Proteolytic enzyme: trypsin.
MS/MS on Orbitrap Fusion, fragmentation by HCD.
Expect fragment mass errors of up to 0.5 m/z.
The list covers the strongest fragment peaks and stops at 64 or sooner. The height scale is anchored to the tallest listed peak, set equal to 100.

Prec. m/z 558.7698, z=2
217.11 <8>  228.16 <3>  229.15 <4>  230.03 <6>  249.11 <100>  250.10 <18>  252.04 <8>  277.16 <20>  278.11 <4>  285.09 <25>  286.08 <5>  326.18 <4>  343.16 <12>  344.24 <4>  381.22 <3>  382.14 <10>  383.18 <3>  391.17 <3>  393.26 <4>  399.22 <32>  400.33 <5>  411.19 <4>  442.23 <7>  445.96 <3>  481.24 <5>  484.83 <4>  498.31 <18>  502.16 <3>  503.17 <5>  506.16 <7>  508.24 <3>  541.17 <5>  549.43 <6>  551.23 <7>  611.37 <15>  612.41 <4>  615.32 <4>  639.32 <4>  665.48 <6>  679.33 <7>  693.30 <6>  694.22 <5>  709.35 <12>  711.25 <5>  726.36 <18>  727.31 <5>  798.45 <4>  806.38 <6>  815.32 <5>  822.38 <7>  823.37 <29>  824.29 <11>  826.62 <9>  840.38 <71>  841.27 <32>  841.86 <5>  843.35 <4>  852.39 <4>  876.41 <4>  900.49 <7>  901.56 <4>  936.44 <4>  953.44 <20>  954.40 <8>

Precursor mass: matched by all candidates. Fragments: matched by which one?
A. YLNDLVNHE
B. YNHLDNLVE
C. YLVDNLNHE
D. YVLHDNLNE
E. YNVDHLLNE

The answer is A. How many b and y ions match? 12 for A, 3 for B, 6 for C, 2 for D and 3 for E.

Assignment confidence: 0.99
Annotation:
249.11 a(2)
277.16 b(2)
285.09 y(2)
381.22 y(3)-H2O
382.14 y(3)-NH3
383.18 y(3)-NH3 isotope
391.17 b(3)
399.22 y(3)
400.33 y(3) isotope
481.24 y(4)-NH3
498.31 y(4)
506.16 b(4)
611.37 y(5)
612.41 y(5) isotope
709.35 y(6)-NH3
726.36 y(6)
727.31 y(6) isotope
815.32 b(7)-NH3
822.38 y(7)-H2O
823.37 y(7)-NH3
824.29 y(7)-NH3 isotope
840.38 y(7)
841.27 y(7) isotope
936.44 y(8)-NH3
953.44 y(8)
954.40 y(8) isotope